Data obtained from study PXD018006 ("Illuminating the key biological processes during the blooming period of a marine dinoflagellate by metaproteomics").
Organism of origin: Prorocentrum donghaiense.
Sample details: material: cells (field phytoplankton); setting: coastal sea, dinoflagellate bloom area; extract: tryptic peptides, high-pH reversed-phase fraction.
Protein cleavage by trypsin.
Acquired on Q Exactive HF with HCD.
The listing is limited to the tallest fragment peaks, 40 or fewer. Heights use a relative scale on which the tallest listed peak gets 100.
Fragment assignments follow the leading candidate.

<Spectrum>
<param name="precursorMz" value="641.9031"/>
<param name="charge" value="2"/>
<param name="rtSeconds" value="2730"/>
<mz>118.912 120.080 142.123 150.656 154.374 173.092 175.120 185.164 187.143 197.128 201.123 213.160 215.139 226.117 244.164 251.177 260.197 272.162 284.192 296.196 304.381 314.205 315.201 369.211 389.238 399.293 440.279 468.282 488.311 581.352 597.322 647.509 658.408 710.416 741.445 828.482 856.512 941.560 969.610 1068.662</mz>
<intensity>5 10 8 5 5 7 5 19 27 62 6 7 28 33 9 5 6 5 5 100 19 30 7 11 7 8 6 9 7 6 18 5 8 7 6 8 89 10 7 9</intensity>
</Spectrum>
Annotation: 260.20 (y2+), 389.24 (y3+), 488.31 (y4+), 658.41 (y6+), 856.51 (y8+), 1068.66 (y10+), 215.14 (b2+), 314.21 (b3+), 741.45 (y7-H2O+), 197.13 (b2-H2O+), 296.20 (b3-H2O+), 187.14 (a2+), 185.16 (internal VI-CO), 201.12 (internal TV), 213.16 (internal VI), 272.16 (internal TGL), 369.21 (internal IPTG), 468.28 (internal PTGLV), 597.32 (internal PTGLVE)
Suggested sequence: ITVIPTGLVELK 0.99
Modified residues: none | Formula: C60H107N13O17 | Theoretical neutral mass: 1281.7908 Da | Precursor mass error: +0.7 ppm | Share of listed intensity explained: 72% | Bond coverage: 7 of 11 | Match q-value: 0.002 | Observed mass: 1281.792 Da | Residues whose order the peaks leave open: I1-T2, P5-T6, G7-L8, L11-K12